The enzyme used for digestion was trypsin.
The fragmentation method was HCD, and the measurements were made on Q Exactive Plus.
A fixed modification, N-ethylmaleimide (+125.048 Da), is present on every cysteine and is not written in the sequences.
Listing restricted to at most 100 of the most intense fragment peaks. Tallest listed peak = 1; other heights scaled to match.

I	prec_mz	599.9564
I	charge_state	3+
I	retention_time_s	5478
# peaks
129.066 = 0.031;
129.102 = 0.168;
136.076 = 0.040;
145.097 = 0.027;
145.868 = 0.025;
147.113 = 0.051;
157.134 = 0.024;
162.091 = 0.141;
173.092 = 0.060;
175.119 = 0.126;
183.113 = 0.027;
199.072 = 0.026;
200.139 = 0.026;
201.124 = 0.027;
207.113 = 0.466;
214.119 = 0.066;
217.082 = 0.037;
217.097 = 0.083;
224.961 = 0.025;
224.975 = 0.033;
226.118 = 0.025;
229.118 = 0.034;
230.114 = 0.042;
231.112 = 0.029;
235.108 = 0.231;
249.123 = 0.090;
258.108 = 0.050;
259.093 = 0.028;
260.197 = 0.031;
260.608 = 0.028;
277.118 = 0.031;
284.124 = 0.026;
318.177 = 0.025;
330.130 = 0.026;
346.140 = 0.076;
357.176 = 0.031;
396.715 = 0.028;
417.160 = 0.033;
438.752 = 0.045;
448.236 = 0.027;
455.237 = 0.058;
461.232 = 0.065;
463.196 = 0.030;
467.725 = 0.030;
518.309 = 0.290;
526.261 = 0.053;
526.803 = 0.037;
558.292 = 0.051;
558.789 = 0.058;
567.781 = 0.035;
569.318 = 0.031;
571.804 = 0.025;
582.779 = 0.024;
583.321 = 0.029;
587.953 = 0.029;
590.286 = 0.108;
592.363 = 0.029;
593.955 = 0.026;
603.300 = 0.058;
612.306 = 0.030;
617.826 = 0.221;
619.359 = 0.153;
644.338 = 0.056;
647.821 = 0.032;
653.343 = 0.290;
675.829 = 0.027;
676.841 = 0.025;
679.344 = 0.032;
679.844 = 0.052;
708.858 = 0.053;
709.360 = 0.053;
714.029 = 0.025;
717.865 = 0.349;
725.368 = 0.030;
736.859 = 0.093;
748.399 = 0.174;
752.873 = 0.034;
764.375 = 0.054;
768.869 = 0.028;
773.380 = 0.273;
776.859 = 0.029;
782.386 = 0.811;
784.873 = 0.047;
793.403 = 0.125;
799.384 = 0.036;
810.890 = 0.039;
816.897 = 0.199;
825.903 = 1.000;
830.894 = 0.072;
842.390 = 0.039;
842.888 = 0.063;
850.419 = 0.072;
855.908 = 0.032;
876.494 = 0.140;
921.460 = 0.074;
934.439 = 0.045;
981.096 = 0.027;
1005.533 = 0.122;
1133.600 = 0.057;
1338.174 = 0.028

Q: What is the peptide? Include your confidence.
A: FSEEATQEKETPFVR (confidence 90%)

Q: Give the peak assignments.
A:
y1: 175.119
y4: 518.309
y5: 619.359
y6: 748.399
y7: 876.494
y7(2+): 438.752
y8: 1005.533
y9: 1133.600
y10(2+): 617.826
y11(2+): 653.343
y12(2+): 717.865
y13(2+): 782.386
y14(2+): 825.903
b2: 235.108
y9-H2O(2+): 558.292
y9-NH3(2+): 558.789
y11-H2O(2+): 644.338
y12-H2O(2+): 708.858
y13-H2O(2+): 773.380
y14-H2O(2+): 816.897
b2-H2O: 217.097
b3-H2O: 346.140
a2: 207.113
prec-H2O(3+): 593.955
int. AT-CO: 145.097
int. AT: 173.092
int. SE-H2O: 199.072
int. SE: 217.082
int. TQ: 230.114
int. QE: 258.108
int. EE: 259.093
int. EEA: 330.130
int. SEEA: 417.160
y12-H2O(2+)+i: 709.360

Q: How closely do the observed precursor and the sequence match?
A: The mass error is -6.0 ppm, as the calculated m/z is 599.9600.

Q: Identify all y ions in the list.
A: y1, y4, y5, y6, y7, y8, y9, y10, y11, y12, y13 and y14.